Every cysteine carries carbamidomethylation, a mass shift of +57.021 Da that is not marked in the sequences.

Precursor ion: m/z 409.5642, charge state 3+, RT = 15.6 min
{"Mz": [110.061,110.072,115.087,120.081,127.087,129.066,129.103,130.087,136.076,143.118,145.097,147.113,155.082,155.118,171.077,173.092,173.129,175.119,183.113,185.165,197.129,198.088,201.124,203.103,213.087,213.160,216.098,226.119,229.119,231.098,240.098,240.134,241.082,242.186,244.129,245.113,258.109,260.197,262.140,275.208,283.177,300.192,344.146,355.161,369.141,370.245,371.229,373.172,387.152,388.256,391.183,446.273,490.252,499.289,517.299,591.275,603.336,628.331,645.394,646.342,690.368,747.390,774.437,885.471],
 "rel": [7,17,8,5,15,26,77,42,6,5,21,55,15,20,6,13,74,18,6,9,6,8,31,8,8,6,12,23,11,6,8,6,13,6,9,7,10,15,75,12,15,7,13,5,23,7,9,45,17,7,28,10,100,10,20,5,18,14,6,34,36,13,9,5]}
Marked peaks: y_1 +K at 147.11, y_2 +I at 260.20, y_3 +Q at 388.26, y_4 +E at 517.30, y_5 +E at 646.34, b_2 +KL at 242.19, y_1-H2O at 129.10, y_1-NH3 at 130.09, y_3-H2O at 370.25, y_3-NH3 at 371.23, y_4-H2O at 499.29, y_5-H2O at 628.33
Putative IDs:
1. KLGGPQEEQIK (0.90)
Mods: none; Calculated monoisotopic mass: 1225.6667 Da; Share of listed intensity explained: 25%; Bonds covered: 6 of 10; Observed mass: 1225.671 Da

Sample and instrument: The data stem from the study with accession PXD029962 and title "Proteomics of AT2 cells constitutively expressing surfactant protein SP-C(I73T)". The sample under study is from Mus musculus. Sample details: strain: C57BL/6J; material: isolated lung alveolar type 2 cells; genotype: Sftpc I73T knock-in (I73T/CreERT). Proteolysis was carried out with trypsin. Instrument: Q Exactive HF, HCD.